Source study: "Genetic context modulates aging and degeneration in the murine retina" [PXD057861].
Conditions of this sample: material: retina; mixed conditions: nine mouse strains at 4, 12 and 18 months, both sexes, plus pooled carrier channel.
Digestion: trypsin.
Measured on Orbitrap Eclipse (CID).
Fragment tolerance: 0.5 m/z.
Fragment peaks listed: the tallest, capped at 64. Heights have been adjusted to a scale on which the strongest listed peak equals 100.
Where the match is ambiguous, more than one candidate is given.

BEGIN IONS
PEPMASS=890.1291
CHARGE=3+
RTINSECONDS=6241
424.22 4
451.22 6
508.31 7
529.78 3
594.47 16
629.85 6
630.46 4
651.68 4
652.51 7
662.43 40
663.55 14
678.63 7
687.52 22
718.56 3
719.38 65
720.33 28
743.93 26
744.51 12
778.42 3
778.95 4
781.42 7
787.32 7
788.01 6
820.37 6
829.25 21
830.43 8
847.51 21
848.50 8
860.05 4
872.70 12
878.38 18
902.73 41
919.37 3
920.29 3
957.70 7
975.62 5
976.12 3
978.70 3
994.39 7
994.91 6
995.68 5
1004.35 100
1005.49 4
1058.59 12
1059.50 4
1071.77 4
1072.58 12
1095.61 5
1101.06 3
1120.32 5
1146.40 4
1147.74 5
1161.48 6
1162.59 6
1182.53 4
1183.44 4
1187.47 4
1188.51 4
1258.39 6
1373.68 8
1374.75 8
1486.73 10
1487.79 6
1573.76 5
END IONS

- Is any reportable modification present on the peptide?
  Yes, as follows: a TMTpro tag on the N-terminus and a TMTpro tag on K19.

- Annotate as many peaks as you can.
  y6^2+ = 424.22; y2 = 508.31; b7^2+ = 594.47; b3 = 652.51; y4 = 662.43; y4 isotope = 663.55; b9^2+ = 687.52; y5 = 719.38; y5 isotope = 720.33; b10^2+ = 743.93; b11-18^2+ = 778.42; b4 = 781.42; y6 = 847.51; y6 isotope = 848.50; b5-17 or y14-18^2+ = 878.38; b13-18^2+ = 902.73; b14^2+ = 975.62; b15^2+ = 1004.35; b6 = 1058.59; b6 isotope = 1059.50; y8 = 1095.61; b7 = 1187.47; b7 isotope = 1188.51; b9 = 1373.68; b9 isotope = 1374.75; b10 = 1486.73; b10 isotope = 1487.79; b11 = 1573.76

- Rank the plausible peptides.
  1) [TMTpro]-LAYENYEADLSTFQGPGGK[TMTpro], 0.99

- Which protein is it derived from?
  Isoform 2 of C-terminal-binding protein 2 (Ctbp2, P56546-2), residues 262 to 280.

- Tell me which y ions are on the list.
  y2, y4, y5, y6 and y8.

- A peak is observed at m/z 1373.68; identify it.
  Ion: b9. m/z: 1373.68. Corresponds to the first 9 residues (LAYENYEAD), charge 1+.

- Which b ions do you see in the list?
  b3, b4, b6, b7, b9, b10, b11, b14 and b15.